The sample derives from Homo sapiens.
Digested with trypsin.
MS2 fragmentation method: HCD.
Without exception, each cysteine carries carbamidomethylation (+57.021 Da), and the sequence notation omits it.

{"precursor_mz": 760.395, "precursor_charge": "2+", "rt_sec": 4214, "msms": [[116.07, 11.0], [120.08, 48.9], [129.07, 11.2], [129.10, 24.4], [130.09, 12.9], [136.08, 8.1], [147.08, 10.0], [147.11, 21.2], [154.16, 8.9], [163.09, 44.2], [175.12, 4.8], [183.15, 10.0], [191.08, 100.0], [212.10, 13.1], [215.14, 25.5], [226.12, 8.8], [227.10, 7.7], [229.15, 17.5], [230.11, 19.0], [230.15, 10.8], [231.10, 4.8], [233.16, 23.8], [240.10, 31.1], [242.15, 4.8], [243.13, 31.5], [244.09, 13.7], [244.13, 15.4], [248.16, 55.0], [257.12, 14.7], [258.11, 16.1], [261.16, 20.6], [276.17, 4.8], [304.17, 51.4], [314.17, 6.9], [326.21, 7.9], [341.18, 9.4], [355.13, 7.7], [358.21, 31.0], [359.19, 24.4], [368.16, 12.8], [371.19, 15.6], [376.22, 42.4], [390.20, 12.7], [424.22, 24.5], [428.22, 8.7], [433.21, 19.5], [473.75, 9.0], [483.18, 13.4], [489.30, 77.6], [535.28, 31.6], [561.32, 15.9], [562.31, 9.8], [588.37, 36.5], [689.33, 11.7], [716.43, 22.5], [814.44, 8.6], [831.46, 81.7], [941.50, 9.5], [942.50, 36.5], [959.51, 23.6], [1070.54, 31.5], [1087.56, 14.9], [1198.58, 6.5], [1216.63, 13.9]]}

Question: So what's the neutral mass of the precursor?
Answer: 1518.775 Da = 2 × (m/z − 1.00728).

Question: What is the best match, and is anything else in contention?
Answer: [Carbamyl]-FLEQQNQVLETK, probability 99%

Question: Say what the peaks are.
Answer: 120.08 -> imm. F, 129.10 -> y_1-H2O, 130.09 -> y_1-NH3, 147.11 -> y_1, 163.09 -> a_1, 191.08 -> b_1, 215.14 -> LE-CO internal, 230.11 -> EQ-CO internal, 230.15 -> y_2-H2O, 231.10 -> ET internal, 240.10 -> EQ-H2O internal, 243.13 -> LE internal, 248.16 -> y_2, 257.12 -> QQ internal, 258.11 -> EQ internal, 276.17 -> a_2, 304.17 -> b_2, 359.19 -> y_3-H2O, 371.19 -> LEQ internal, 433.21 -> b_3, 535.28 -> y_9-H2O++, 689.33 -> b_5, 814.44 -> y_7-NH3, 831.46 -> y_7, 942.50 -> y_8-NH3, 959.51 -> y_8, 1070.54 -> y_9-NH3, 1216.63 -> y_10

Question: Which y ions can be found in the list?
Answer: y1, y2, y7, y8 and y10.

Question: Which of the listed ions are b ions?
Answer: b1, b2, b3 and b5.